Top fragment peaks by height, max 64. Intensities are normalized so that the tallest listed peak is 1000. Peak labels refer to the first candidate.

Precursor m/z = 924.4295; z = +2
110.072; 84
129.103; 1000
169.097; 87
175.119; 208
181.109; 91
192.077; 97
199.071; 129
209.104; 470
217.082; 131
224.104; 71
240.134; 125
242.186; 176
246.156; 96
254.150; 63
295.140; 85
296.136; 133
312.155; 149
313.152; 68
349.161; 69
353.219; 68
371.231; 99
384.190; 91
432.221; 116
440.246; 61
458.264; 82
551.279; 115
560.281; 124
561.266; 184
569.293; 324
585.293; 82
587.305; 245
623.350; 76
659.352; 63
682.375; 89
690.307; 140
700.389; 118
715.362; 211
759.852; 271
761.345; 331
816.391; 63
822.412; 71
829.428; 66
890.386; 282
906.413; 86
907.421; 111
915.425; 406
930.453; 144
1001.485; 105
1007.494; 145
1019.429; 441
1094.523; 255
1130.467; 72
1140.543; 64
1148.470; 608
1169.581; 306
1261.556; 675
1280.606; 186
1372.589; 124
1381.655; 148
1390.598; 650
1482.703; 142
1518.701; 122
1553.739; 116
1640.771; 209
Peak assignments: 175.119: y1+, 432.221: y3+, 561.266: y4+, 690.307: y5+, 761.345: y6+, 890.386: y7+, 1019.429: y8+, 1148.470: y9+, 1261.556: y10+, 1390.598: y11+, 1518.701: y12+, 759.852: y12++, 816.391: y13++, 217.082: b2+, 458.264: b4+, 587.305: b5+, 700.389: b6+, 829.428: b7+, 1130.467: y9-H2O+, 1372.589: y11-H2O+, 199.071: b2-H2O+, 312.155: b3-H2O+, 569.293: b5-H2O+, 682.375: b6-H2O+, 1140.543: b10-H2O+, 915.425: precursor-H2O++, 242.186: int(LK), 353.219: int(LKE-H2O), 371.231: int(LKE)
Peptide call: ESLKELEEEAEEEQR
Confidence: 99%
Other contenders: none
Modified residues: none
Elemental formula: C75H122N20O34
Calculated mass: 1846.8432 Da
Share of listed intensity explained: 54%
Bonds covered: 12 of 14
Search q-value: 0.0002
Source protein: Phosducin-like protein 3 (PDCL3, Q9H2J4)
Protein positions: 24-38
Residues whose order the peaks leave open: E1-S2, E13-Q14

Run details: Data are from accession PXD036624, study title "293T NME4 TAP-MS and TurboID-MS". The biological material was derived from Homo sapiens. Recorded for this sample: strain: HEK293T; material: cells; treatment: bait: NME4. Protein digestion was performed with trypsin. Instrument: Q Exactive HF, HCD.